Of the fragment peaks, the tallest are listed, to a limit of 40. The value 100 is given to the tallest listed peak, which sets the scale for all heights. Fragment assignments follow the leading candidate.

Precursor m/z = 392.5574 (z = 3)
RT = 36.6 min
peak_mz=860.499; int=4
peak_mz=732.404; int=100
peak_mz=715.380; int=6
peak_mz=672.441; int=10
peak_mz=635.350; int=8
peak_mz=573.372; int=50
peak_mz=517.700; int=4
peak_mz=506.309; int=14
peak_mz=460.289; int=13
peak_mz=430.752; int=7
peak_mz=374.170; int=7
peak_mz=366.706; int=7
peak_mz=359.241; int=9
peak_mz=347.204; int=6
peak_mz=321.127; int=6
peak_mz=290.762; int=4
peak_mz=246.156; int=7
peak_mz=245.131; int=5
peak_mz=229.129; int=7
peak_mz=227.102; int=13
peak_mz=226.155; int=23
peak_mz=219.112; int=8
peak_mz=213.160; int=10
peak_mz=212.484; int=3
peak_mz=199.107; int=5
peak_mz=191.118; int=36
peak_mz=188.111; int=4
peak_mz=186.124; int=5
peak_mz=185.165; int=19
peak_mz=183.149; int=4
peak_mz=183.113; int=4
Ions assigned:
191.118 → a2
199.107 → int PE-28
219.112 → b2
226.155 → int PK
227.102 → int PE
229.129 → y2-17
246.156 → y2
359.241 → y3
366.706 → y6^2+
374.170 → int PEF
430.752 → y7^2+
506.309 → y4
635.350 → y5
715.380 → y6-17
732.404 → y6
860.499 → y7
Peptide matches:
- FAPKPEFLAR	0.99
Modified residues: none
Calculated monoisotopic mass: 1174.6499 Da
Precursor mass error: +0.4 ppm
Cleavages seen: 7 of 9
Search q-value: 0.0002
Species: Chlorobaculum tepidum
Measured neutral mass: 1174.650 Da
Residues whose order the peaks leave open: F1-A2, A9-R10
Probably co-isolated: IVLITAR (2+, m/z 393.27): b2 213.160, y3 347.204, y4 460.289, y5 573.372, y6 672.441

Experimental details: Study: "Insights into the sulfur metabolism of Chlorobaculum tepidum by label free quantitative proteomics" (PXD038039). This sample is of Chlorobaculum tepidum TLS origin. Recorded for this sample: material: extracellular sulfur globules; time: 20 hours post incubation. The sample was digested using trypsin. Tandem mass spectra were obtained by HCD.